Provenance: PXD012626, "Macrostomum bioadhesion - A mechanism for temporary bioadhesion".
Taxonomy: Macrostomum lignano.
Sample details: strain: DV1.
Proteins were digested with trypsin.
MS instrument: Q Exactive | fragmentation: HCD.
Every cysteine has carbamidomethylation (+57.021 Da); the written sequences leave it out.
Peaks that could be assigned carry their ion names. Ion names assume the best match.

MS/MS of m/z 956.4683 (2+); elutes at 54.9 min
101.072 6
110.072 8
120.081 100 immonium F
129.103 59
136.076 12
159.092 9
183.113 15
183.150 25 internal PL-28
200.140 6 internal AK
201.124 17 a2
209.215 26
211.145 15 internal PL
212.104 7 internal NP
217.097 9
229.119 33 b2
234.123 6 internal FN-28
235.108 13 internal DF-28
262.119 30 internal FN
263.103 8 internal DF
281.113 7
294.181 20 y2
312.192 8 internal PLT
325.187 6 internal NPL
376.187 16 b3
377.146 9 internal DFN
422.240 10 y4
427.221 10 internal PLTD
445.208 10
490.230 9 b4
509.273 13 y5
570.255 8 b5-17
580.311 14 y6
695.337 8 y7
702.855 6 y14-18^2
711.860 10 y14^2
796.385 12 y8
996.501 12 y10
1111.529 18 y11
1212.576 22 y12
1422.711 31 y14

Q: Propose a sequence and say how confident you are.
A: {"LDFNPLTDSLTDASGAKF": 0.99}

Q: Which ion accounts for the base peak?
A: Ion immonium F is the peak at m/z 120.081: the immonium ion of phenylalanine.

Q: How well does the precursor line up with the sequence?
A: Error -2.2 ppm vs. calculated m/z 956.4704.